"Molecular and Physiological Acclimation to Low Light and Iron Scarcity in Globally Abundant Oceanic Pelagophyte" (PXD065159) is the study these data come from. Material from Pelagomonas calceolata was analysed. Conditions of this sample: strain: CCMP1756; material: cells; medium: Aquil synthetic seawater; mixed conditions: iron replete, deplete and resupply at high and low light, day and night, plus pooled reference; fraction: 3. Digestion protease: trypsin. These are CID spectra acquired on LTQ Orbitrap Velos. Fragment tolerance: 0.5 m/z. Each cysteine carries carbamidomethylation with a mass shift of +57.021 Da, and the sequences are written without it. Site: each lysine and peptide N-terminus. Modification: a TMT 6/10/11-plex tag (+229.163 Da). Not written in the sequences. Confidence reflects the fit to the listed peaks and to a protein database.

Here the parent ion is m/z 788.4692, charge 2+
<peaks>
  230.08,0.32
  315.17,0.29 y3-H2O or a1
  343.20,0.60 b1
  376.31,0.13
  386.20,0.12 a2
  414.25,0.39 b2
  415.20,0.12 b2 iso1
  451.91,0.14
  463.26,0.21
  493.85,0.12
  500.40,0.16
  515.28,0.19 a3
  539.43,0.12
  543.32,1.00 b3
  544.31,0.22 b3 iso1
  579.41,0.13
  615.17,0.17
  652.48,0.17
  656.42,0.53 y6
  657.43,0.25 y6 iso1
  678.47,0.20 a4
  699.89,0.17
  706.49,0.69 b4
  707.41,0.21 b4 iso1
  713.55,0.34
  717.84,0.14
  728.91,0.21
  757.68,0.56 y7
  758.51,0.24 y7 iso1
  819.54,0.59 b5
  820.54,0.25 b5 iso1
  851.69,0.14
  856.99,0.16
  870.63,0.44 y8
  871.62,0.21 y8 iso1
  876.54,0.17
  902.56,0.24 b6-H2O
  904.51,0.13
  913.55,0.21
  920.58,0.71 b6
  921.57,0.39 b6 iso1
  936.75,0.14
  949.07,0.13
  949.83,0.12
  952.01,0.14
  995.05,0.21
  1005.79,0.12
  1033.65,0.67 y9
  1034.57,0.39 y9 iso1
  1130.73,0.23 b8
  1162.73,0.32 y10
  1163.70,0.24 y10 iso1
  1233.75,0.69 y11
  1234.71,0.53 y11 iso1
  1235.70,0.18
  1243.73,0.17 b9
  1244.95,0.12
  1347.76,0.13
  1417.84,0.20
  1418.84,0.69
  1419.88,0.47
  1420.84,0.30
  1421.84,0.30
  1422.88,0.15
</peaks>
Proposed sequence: LAEYLTPLLSAR
Confidence in the match: firm
Modifications: only the fixed ones
Elemental formula: C70[13C]4H123N16[15N]O20
Precursor mass error: +0.2 ppm
Share of listed intensity explained: 63%
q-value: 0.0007
Neutral mass: 1574.924 Da
Order not shown by the fragments: P7-L8, S10-R12